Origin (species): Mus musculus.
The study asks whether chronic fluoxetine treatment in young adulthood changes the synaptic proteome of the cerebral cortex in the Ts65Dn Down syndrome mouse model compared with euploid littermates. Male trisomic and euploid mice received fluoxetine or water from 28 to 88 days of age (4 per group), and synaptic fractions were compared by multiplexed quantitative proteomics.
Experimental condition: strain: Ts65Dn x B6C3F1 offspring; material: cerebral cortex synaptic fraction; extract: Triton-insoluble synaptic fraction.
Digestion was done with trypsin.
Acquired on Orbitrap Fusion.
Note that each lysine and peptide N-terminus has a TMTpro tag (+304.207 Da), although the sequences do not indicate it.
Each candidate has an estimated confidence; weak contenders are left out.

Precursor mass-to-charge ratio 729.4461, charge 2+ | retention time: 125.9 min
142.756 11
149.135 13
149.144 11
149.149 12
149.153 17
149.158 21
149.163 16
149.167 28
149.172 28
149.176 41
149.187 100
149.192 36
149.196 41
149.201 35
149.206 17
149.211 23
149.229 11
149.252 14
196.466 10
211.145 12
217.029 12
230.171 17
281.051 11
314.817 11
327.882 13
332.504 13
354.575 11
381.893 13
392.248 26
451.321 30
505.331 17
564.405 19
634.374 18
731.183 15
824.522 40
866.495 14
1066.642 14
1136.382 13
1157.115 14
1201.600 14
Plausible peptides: {"SIEPYLK": "high"}
Modified residues: only the fixed ones
Molecular formula: C56[13C]14H114N10[15N]4O18
Protein: Succinate dehydrogenase [ubiquinone] iron-sulfur subunit, mitochondrial (Sdhb, Q9CQA3)
Location: 154-160
Protein's organism: Mus musculus
Observed mass: 1456.878 Da
Labelled peaks: b1 (392.248); y1 (451.321); b2 (505.331); y2 (564.405); b3 (634.374); y4 (824.522); y6 (1066.642)